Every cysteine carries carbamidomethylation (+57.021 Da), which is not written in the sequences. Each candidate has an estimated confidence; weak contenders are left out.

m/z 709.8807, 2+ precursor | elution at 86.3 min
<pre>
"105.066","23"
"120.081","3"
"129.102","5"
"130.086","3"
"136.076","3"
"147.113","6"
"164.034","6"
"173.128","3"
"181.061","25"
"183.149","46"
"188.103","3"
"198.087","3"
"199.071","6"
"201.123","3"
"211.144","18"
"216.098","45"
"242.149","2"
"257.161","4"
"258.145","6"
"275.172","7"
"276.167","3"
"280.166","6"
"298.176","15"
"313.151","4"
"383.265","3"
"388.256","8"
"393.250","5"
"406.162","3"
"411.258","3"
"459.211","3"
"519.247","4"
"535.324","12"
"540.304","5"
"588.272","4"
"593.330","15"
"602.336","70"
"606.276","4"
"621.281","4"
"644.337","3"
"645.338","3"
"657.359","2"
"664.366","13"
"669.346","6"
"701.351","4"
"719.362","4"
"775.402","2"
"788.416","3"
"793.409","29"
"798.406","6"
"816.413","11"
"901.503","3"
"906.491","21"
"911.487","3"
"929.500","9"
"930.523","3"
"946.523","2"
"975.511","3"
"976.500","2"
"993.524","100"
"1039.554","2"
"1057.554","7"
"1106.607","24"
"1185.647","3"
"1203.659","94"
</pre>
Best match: SQPLSIQ[Deamidated]EFLQK (confidence 0.99)
Monoisotopic mass: 1417.7453 Da
Mass error: +1.1 ppm
Cleavages seen: 10 of 11
Protein: NAD(P)-binding domain-containing protein (KIW84_075688, A0A9D4ZZT6)
Organism: Pisum sativum
Order not fixed by the main ion series: S1-Q2
Fragment matches:
<pre>
"105.066","23" = none
"120.081","3" = imm. F
"129.102","5" = y1-H2O
"130.086","3" = y1-NH3
"136.076","3" = none
"147.113","6" = y1
"164.034","6" = none
"173.128","3" = internal-LS-CO
"181.061","25" = none
"183.149","46" = internal-PL-CO
"188.103","3" = a2
"198.087","3" = b2-H2O
"199.071","6" = b2-NH3
"201.123","3" = internal-LS
"211.144","18" = internal-PL
"216.098","45" = b2
"242.149","2" = internal-LQ
"257.161","4" = y2-H2O
"258.145","6" = y2-NH3
"275.172","7" = y2
"276.167","3" = none
"280.166","6" = internal-PLS-H2O
"298.176","15" = internal-PLS
"313.151","4" = b3
"383.265","3" = none
"388.256","8" = y3
"393.250","5" = none
"406.162","3" = internal-Q[Deamidated]EF
"411.258","3" = internal-PLSI
"459.211","3" = internal-SIQ[Deamidated]E
"519.247","4" = internal-IQ[Deamidated]EF
"535.324","12" = y4
"540.304","5" = internal-PLSIQ[Deamidated]
"588.272","4" = none
"593.330","15" = y10-H2O++
"602.336","70" = y10++
"606.276","4" = none
"621.281","4" = none
"644.337","3" = none
"645.338","3" = none
"657.359","2" = y11-H2O++
"664.366","13" = y5
"669.346","6" = internal-PLSIQ[Deamidated]E
"701.351","4" = none
"719.362","4" = none
"775.402","2" = y6-H2O
"788.416","3" = none
"793.409","29" = y6
"798.406","6" = none
"816.413","11" = none
"901.503","3" = none
"906.491","21" = y7
"911.487","3" = none
"929.500","9" = none
"930.523","3" = none
"946.523","2" = none
"975.511","3" = y8-H2O
"976.500","2" = y8-NH3
"993.524","100" = y8
"1039.554","2" = none
"1057.554","7" = none
"1106.607","24" = y9
"1185.647","3" = y10-H2O
"1203.659","94" = y10
</pre>

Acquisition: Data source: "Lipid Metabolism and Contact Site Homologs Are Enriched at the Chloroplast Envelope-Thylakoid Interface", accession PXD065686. Derived from Lathyrus oleraceus. The sample: material: chloroplast membrane fraction; extract: sucrose gradient membrane fraction, in-gel tryptic digest. Proteolytic enzyme: trypsin. Spectra from Orbitrap Eclipse.